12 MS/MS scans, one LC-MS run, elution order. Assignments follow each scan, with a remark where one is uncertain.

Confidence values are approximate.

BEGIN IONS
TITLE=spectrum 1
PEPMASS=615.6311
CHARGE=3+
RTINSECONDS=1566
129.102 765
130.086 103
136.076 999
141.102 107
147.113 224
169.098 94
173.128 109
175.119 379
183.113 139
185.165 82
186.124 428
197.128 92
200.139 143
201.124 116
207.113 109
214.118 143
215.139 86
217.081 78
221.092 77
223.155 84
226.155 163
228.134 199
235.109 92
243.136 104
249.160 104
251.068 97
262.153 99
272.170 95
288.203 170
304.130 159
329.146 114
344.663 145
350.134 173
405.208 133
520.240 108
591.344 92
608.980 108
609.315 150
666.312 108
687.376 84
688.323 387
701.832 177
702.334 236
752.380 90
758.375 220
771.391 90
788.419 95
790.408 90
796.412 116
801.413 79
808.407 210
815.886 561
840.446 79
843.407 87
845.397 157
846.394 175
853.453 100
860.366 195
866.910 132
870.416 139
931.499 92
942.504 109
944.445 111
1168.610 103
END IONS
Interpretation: NVDLASLRDPQDDTER picked at isotope +1
How sure: 90%
Runners-up: none
Calculated mass: 1842.8708 Da
Bond coverage: 8 of 15
Observed mass: 1843.871 Da (M+1 peak)
Assignments: 815.886 -> y14++; 186.124 -> a2; 175.119 -> y1; 702.334 -> y12++ 13C; 758.375 -> y13++; 860.366 -> y7; 701.832 -> y12++; 214.118 -> b2; 405.208 -> y3; 329.146 -> b3; 520.240 -> y4; 666.312 -> y11++

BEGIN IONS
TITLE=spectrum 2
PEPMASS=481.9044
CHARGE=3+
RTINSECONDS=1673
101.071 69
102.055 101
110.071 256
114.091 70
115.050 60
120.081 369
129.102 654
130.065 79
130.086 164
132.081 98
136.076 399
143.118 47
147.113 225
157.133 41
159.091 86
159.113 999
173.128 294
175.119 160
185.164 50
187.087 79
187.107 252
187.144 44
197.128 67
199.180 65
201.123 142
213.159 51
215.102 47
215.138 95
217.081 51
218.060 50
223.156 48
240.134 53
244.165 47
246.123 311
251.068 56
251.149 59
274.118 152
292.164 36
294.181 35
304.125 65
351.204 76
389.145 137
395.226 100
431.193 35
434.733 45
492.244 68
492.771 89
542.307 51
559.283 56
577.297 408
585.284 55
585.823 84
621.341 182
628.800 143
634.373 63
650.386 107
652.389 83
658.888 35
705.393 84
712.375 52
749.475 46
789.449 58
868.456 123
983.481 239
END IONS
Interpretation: SVSWDYKPEGFK picked at isotope +1
How sure: 99%
Runners-up: none
Calculated mass: 1441.6878 Da
Bond coverage: 9 of 11
Observed mass: 1442.691 Da (M+1 peak)
Assignments: 159.113 -> a2; 129.102 -> y1-H2O; 577.297 -> y5; 136.076 -> imm(Y); 120.081 -> imm(F); 246.123 -> internal SW-CO; 187.107 -> b2; 983.481 -> y8; 147.113 -> y1; 130.086 -> y1-NH3; 274.118 -> internal SW; 628.800 -> y10++; 389.145 -> internal SWD; 868.456 -> y7; 102.055 -> imm(E); 159.091 -> imm(W); 705.393 -> y6; 351.204 -> y3; 492.244 -> y8++; 559.283 -> y5-H2O; 585.284 -> y9++; 434.733 -> y7++; 292.164 -> internal YK; 294.181 -> y2; 431.193 -> internal PEGF

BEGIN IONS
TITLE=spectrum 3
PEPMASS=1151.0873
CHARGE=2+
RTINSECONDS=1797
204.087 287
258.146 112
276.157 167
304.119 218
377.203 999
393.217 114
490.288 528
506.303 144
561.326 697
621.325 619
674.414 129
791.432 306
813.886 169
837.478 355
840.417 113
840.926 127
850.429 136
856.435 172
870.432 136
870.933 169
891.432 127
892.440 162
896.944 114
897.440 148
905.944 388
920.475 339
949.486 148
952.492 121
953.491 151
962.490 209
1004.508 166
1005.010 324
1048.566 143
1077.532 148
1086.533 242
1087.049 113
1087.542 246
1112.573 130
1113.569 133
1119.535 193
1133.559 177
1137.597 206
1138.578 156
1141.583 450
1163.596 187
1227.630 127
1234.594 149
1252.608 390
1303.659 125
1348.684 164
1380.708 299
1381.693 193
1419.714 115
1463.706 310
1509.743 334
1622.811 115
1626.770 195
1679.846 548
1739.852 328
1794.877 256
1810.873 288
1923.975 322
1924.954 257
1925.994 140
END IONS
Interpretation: KYTIDGLEKDNADYIAITEK picked at isotope +1
How sure: 99%
Runners-up: none
Calculated mass: 2299.1584 Da
Bond coverage: 18 of 19
Observed mass: 2300.160 Da (M+1 peak)
Assignments: 377.203 -> y3; 561.326 -> y5; 621.325 -> b5; 1679.846 -> y15; 490.288 -> y4; 1141.583 -> parent-H2O++; 1252.608 -> y11; 905.944 -> b16++; 837.478 -> y7; 920.475 -> b8; 1509.743 -> y13; 1739.852 -> b15; 1005.010 -> y18++; 1923.975 -> b17; 1463.706 -> b13; 791.432 -> b7; 1380.708 -> y12; 1810.873 -> b16; 1794.877 -> y16; 1086.533 -> y19++; 962.490 -> b17++; 1137.597 -> y10; 1626.770 -> b14; 1163.596 -> b10; 870.933 -> b15++ 13C; 813.886 -> b14++; 276.157 -> y2; 1004.508 -> b18-NH3++; 1348.684 -> b12; 953.491 -> b17-H2O++; 1234.594 -> y11-H2O; 1077.532 -> b19++; 897.440 -> b16-NH3++; 506.303 -> b4; 1048.566 -> b9; 870.432 -> b15++; 674.414 -> y6; 840.926 -> y15++ 13C; 952.492 -> y8; 1622.811 -> y14; 393.217 -> b3; 896.944 -> b16-H2O++; 840.417 -> y15++; 258.146 -> y2-H2O

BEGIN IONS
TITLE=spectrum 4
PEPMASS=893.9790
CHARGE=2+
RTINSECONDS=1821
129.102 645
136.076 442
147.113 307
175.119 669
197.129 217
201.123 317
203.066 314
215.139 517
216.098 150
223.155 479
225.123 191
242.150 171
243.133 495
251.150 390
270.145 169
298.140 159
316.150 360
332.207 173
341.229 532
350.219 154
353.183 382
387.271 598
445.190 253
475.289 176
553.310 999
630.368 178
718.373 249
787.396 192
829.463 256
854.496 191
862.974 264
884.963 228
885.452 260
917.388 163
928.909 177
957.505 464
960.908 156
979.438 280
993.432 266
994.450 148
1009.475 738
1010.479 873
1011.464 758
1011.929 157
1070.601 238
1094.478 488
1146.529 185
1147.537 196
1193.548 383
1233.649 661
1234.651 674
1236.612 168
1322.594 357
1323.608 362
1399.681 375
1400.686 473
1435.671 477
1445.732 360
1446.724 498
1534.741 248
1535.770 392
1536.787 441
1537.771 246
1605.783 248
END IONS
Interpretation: LARPDYLPTEQDVLR picked at isotope +1
How sure: 99%
Runners-up: none
Calculated mass: 1784.9421 Da
Bond coverage: 7 of 14
Observed mass: 1785.943 Da (M+1 peak)
Assignments: 553.310 -> b5; 1234.651 -> y10 13C; 175.119 -> y1; 1233.649 -> y10; 387.271 -> y3; 341.229 -> b3; 1446.724 -> y12 13C; 1400.686 -> b12 13C; 957.505 -> y8; 136.076 -> imm(Y); 1399.681 -> b12; 1445.732 -> y12; 829.463 -> b7; 1070.601 -> y9; 884.963 -> parent-NH3++; 630.368 -> y5

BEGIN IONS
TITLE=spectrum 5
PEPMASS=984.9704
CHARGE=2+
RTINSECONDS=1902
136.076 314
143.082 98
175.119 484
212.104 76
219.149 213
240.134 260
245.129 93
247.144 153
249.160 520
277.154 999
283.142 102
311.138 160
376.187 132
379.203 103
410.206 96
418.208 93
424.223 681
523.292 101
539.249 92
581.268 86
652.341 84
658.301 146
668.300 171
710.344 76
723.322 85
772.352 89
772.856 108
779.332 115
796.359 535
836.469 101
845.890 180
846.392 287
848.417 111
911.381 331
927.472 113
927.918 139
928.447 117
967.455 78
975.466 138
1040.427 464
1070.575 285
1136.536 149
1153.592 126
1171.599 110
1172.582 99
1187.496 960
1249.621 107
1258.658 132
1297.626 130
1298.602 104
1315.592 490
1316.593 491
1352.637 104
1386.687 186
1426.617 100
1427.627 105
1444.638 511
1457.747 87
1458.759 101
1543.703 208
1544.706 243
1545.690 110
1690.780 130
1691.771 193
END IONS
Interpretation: IYFVEKFEDQSYQDR picked at isotope +2
How sure: 99%
Runners-up: none
Calculated mass: 1965.9109 Da
Bond coverage: 12 of 14
Observed mass: 1967.926 Da (M+2 peak)
Assignments: 277.154 -> b2; 1187.496 -> y9; 424.223 -> b3; 796.359 -> y6; 249.160 -> a2; 1444.638 -> y11; 1316.593 -> y10 13C; 1315.592 -> y10; 175.119 -> y1; 1040.427 -> y8; 911.381 -> y7; 136.076 -> imm(Y); 846.392 -> y13++ 13C; 1544.706 -> y12 13C; 219.149 -> internal FV-CO; 1543.703 -> y12; 1691.771 -> y13 13C; 845.890 -> y13++; 668.300 -> y5; 311.138 -> internal YF; 247.144 -> internal FV; 658.301 -> y10++; 376.187 -> internal FVE; 1690.780 -> y13; 779.332 -> y6-NH3; 772.856 -> y12++ 13C; 1427.627 -> y11-H2O 13C; 283.142 -> internal YF-CO; 523.292 -> b4; 1426.617 -> y11-H2O; 410.206 -> internal YFV; 418.208 -> y3; 539.249 -> internal YFVE; 772.352 -> y12++; 581.268 -> y4; 652.341 -> b5

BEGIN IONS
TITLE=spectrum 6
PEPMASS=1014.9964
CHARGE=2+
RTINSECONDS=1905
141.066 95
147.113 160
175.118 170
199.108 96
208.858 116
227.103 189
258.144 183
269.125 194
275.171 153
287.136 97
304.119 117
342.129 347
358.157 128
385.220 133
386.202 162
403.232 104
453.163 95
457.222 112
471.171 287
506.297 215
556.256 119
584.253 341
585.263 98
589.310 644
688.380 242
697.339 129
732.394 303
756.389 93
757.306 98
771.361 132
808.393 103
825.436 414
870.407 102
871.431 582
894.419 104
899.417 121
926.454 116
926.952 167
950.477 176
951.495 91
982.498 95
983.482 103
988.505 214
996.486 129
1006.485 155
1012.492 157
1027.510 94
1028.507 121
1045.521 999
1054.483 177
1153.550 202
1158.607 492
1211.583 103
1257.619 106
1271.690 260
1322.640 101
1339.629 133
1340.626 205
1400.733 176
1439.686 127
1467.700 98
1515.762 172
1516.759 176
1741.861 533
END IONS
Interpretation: ASQPEDELIGYHVWQQK picked at isotope +1
How sure: 99%
Runners-up: none
Calculated mass: 2026.9749 Da
Bond coverage: 13 of 16
Observed mass: 2027.978 Da (M+1 peak)
Assignments: 1045.521 -> y8; 589.310 -> y4; 871.431 -> y14++; 1741.861 -> y14; 1158.607 -> y9; 825.436 -> y6; 342.129 -> internal PED; 471.171 -> internal PEDE; 1271.690 -> y10; 688.380 -> y5; 988.505 -> y7; 1340.626 -> b12; 269.125 -> b3-H2O; 227.103 -> internal PE; 258.144 -> y2-NH3; 1400.733 -> y11; 1516.759 -> y12 13C; 1515.762 -> y12; 926.952 -> y15-NH3++; 386.202 -> y3-NH3; 147.113 -> y1; 275.171 -> y2; 385.220 -> y3-H2O; 697.339 -> internal PEDELI; 1439.686 -> b13; 1028.507 -> y8-NH3; 926.454 -> y15-H2O++; 457.222 -> internal GYHV; 403.232 -> y3; 983.482 -> b9; 757.306 -> b7; 287.136 -> b3; 199.108 -> internal PE-CO; 141.066 -> b2-H2O

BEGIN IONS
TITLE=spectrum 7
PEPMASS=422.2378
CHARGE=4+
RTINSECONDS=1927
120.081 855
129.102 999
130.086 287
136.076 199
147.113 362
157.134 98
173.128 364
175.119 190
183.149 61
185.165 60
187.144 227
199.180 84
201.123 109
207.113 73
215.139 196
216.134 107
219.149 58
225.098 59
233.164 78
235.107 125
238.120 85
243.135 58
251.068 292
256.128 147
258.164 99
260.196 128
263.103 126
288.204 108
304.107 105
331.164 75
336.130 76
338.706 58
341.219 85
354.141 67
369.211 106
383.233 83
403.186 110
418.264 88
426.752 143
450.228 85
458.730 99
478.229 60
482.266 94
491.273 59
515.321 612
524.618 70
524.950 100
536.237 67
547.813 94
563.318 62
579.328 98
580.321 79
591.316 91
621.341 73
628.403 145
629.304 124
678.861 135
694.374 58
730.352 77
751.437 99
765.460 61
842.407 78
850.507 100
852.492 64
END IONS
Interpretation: LSKDFLESHLPSALK picked at isotope +1
How sure: 99%
Runners-up: none
Calculated mass: 1683.9196 Da
Bond coverage: 13 of 14
Observed mass: 1684.922 Da (M+1 peak)
Assignments: 129.102 -> y1-H2O; 120.081 -> imm(F); 515.321 -> y5; 173.128 -> a2; 147.113 -> y1; 130.086 -> y1-NH3; 215.139 -> internal LE-CO; 256.128 -> internal PSA; 628.403 -> y6; 426.752 -> y8++; 678.861 -> y12++; 260.196 -> y2; 263.103 -> internal DF; 235.107 -> internal DF-CO; 201.123 -> b2; 216.134 -> internal SK; 369.211 -> internal LPSA; 524.950 -> y14+++ 13C; 258.164 -> y5++; 482.266 -> y9-H2O++; 547.813 -> y10++; 591.316 -> b5; 418.264 -> y4; 238.120 -> internal PSA-H2O; 383.233 -> y7++; 336.130 -> internal ESH-H2O; 331.164 -> internal SKD; 621.341 -> y11++; 524.618 -> y14+++; 354.141 -> internal ESH; 852.492 -> y8; 563.318 -> a5; 765.460 -> y7; 478.229 -> internal SKDF; 225.098 -> internal SH; 491.273 -> y9++; 243.135 -> internal LE

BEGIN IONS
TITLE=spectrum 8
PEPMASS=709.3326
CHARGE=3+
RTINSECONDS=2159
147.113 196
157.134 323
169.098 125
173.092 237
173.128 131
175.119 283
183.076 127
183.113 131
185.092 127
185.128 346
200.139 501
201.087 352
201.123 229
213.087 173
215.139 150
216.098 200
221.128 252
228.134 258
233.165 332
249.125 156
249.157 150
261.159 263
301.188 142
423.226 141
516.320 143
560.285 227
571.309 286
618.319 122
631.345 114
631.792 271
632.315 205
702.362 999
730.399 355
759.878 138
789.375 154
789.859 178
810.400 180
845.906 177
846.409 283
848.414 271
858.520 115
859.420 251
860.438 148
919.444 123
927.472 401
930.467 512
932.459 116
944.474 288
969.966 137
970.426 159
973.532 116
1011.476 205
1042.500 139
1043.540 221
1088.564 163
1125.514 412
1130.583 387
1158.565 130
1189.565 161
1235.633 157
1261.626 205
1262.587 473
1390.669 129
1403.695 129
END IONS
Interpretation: EAVNTGYEMSLAEGLHFEK picked at isotope +1
How sure: 65%
Runners-up: EAVN(deam)TGYEMSLAEGLHFEK [35%]
A deamidated peptide is hard to tell from a heavier isotope of the unmodified one.
Observed mass: 2124.976 Da (M+1 peak)
Assignments, assuming the first: 930.467 -> y8; 1130.583 -> y10; 201.087 -> b2; 173.092 -> a2; 560.285 -> y4; 1261.626 -> y11; 147.113 -> y1; 423.226 -> y3; 1390.669 -> y12; 183.076 -> b2-H2O

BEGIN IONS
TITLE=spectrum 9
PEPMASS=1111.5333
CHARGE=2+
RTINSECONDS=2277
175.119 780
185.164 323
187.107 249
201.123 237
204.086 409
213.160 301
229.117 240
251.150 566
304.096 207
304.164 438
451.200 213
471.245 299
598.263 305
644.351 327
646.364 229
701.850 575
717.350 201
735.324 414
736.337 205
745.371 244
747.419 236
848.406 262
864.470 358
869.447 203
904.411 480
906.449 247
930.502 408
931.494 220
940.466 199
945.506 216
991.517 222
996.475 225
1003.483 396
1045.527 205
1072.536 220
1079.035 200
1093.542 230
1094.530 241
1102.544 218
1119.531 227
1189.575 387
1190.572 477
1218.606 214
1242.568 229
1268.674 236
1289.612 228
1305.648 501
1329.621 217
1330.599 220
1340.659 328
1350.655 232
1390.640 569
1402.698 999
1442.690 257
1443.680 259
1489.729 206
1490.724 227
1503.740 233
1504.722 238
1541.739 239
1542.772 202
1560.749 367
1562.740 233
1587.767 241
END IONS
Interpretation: VIEEVM(ox)IGEDQLLHFSGC(cam)K picked at isotope +2
How sure: 90%
Runners-up: none
Calculated mass: 2219.0602 Da
Bond coverage: 8 of 18
Observed mass: 2221.052 Da (M+2 peak)
Assignments: 1390.640 -> y12; 735.324 -> y6; 185.164 -> a2; 598.263 -> y5; 213.160 -> b2; 471.245 -> b4; 848.406 -> y7; 1503.740 -> y13; 1242.568 -> b11-NH3; 1072.536 -> y9-NH3; 451.200 -> y4; 869.447 -> b8-H2O; 717.350 -> b6

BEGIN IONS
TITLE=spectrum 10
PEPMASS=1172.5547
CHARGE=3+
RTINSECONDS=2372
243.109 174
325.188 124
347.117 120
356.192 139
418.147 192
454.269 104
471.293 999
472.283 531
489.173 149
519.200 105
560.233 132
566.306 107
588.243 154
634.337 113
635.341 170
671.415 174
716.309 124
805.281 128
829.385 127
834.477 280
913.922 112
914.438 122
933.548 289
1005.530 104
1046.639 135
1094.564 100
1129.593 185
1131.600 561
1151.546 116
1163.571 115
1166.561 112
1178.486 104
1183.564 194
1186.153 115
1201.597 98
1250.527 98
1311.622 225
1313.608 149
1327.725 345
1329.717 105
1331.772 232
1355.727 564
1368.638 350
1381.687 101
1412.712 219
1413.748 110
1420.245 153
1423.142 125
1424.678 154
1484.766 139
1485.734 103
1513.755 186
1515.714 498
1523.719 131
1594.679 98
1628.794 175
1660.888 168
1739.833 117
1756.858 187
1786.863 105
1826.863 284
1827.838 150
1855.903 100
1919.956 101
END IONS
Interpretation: SKNDDSGM(ox)VYHC(cam)LAC(cam)VSNQGDLIVYSIPNLK picked at isotope +2
How sure: 50%
Runners-up: SKNDDSGM(ox)VYHC(cam)LAC(cam)VSN(deam)QGDLIVYSIPNLK picked at isotope +1 [30%]; SKNDDSGM(ox)VYHC(cam)LAC(cam)VSNQ(deam)GDLIVYSIPNLK picked at isotope +1 [5%]
A deamidated peptide is hard to tell from a heavier isotope of the unmodified one.
Observed mass: 3514.642 Da (M+2 peak)
Assignments, assuming the first: 471.293 -> y4; 933.548 -> y8; 834.477 -> y7; 1331.772 -> y12; 671.415 -> y6; 1660.888 -> y15; 1046.639 -> y9; 560.233 -> b5; 325.188 -> internal IPN; 454.269 -> y4-NH3; 1919.956 -> y17; 1250.527 -> b11; 1594.679 -> b14

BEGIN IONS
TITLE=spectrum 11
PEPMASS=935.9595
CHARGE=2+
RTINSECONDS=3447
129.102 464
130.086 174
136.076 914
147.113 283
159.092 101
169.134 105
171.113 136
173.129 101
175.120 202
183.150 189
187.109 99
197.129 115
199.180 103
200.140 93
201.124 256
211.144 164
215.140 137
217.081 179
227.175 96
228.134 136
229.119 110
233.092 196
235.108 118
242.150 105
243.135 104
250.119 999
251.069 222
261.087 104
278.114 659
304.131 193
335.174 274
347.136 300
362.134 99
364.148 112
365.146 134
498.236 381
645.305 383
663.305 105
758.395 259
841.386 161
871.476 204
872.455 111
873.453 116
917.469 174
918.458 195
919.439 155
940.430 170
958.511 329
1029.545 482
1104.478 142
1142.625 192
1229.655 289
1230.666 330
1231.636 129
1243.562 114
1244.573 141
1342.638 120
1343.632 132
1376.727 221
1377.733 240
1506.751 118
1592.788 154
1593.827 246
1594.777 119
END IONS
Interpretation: NYSEFSLASLLFYGMK picked at isotope +1
How sure: 99%
Runners-up: none
Calculated mass: 1868.9019 Da
Bond coverage: 13 of 15
Observed mass: 1869.904 Da (M+1 peak)
Assignments: 250.119 -> a2; 136.076 -> imm(Y); 278.114 -> b2; 1029.545 -> y9; 129.102 -> y1-H2O; 645.305 -> y5; 498.236 -> y4; 1230.666 -> y11 13C; 958.511 -> y8; 347.136 -> b3-H2O; 1229.655 -> y11; 147.113 -> y1; 335.174 -> y3; 758.395 -> y6; 201.124 -> internal SL; 1377.733 -> y12 13C; 1376.727 -> y12; 871.476 -> y7; 1142.625 -> y10; 217.081 -> internal SE; 130.086 -> y1-NH3; 365.146 -> b3; 235.108 -> internal FS; 364.148 -> internal SEF; 261.087 -> b2-NH3; 199.180 -> internal LL-CO; 173.129 -> internal SL-CO; 227.175 -> internal LL

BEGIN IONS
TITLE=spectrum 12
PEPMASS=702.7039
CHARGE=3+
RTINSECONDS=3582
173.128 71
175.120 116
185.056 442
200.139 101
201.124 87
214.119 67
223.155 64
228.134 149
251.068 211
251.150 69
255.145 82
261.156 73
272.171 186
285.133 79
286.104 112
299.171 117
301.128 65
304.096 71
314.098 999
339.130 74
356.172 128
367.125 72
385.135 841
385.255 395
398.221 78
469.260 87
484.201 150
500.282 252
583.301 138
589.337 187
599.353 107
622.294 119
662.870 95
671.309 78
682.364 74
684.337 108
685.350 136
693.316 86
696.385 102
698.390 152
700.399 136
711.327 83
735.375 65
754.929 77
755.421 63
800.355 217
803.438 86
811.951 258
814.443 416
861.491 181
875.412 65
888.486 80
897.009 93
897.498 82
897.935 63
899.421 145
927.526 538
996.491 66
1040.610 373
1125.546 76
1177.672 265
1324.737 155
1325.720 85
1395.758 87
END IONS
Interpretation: S(-h2o)DEAVNLAFHILNTVDIPR
How sure: 80%
Runners-up: SD(-h2o)EAVNLAFHILNTVDIPR [5%]; something unlisted [15%]
The site of the modification is ambiguous.
Observed mass: 2105.090 Da
Assignments, assuming the first: 314.098 -> b3; 385.135 -> b4; 927.526 -> y8; 185.056 -> b2; 814.443 -> y7; 385.255 -> y3; 1040.610 -> y9; 1177.672 -> y10; 811.951 -> y14++; 500.282 -> y4; 589.337 -> y10++; 272.171 -> y2; 861.491 -> y15++; 1324.737 -> y11; 698.390 -> y12++; 484.201 -> b5; 228.134 -> internal NL; 700.399 -> y6; 356.172 -> internal AFH; 299.171 -> internal NLA; 175.120 -> y1; 286.104 -> a3; 599.353 -> y5; 200.139 -> internal NL-CO; 662.870 -> y11++; 897.009 -> y16++; 1395.758 -> y12; 201.124 -> internal TV; 803.438 -> y14-NH3++; 693.316 -> b7-H2O; 711.327 -> b7; 255.145 -> y2-NH3; 888.486 -> y16-NH3++; 285.133 -> internal FH; 398.221 -> internal FHI; 754.929 -> y13++; 367.125 -> b4-H2O; 173.128 -> internal TV-CO; 251.150 -> internal HI; 214.119 -> internal VN; 223.155 -> internal HI-CO

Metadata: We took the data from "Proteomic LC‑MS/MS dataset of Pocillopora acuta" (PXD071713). Derived from Pocillopora acuta. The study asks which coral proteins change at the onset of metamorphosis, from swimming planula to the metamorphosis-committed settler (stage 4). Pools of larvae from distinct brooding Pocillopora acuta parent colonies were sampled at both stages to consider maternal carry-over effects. Conditions of this sample: material: whole larvae (pool of 10); time: stage 4 settler. Digested with trypsin. Fragmentation by HCD; spectra measured on Q Exactive HF.